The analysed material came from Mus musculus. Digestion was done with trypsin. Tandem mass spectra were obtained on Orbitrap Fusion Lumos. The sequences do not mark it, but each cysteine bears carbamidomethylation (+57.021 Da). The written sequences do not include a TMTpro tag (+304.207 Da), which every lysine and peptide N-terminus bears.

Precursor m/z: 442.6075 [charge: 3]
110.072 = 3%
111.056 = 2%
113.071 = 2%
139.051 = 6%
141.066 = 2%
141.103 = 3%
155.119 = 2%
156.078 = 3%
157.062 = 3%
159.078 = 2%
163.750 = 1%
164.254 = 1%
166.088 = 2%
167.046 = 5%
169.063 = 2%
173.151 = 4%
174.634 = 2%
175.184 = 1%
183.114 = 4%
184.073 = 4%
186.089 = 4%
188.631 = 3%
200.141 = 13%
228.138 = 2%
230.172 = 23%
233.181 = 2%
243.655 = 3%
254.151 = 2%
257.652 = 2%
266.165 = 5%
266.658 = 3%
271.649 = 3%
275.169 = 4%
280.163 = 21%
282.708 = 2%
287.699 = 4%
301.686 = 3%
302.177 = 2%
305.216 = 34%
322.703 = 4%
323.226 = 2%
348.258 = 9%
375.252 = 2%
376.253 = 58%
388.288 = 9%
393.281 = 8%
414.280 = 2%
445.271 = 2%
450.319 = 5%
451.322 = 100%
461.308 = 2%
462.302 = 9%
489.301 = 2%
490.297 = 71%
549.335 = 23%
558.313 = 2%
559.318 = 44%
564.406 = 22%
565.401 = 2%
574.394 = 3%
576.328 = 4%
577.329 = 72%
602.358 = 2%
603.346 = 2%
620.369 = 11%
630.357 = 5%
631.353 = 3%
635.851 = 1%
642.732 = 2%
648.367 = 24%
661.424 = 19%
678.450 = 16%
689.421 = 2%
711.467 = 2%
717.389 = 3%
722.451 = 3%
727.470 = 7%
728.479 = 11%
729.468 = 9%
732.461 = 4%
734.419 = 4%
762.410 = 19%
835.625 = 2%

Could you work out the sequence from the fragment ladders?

The precursor sits at m/z 442.6075 with charge 3+, so the neutral mass is 1324.801 Da.

y series | from C-terminus | start H2O + H+ (19.018):
y1 451.322: +432.304 = K(+304.21)
y2 564.406: +113.084 = L/I
y3 678.450: +114.044 = N
From the last y ion up to MH+: 647.36 = a gap of unknown composition

From the N-terminus, the b series, with one proton (1.007) as its origin:
b1 376.253: +375.246 = A with the terminal +304.21
b2 490.297: +114.044 = N
b3 577.329: +87.032 = S
b4 648.367: +71.038 = A
b5 762.410: +114.043 = N
Whole peptide (MH+, less water) minus the last b ion: 545.39 = maybe K(+304.21) + L/I; order not shown

The match is ANSANLK (calculated mass 1324.796 Da). The masses do not tell L from I, so that choice is not read from the ladders.

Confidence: 99%
What each peak is: y1 (451.322); y2 (564.406); y2++ (282.708); y3 (678.450); b1 (376.253); b2 (490.297); b3 (577.329); b4 (648.367); b5 (762.410); y3-NH3 (661.424); y4-NH3 (732.461); b3-H2O (559.318); b4-H2O (630.357); a1 (348.258); a2 (462.302); a3 (549.335); a4 (620.369); a5 (734.419); int. SA-H2O (141.066); int. SA (159.078); int. AN (186.089); int. NL-CO (200.141); int. NL (228.138); intact tag (305.216)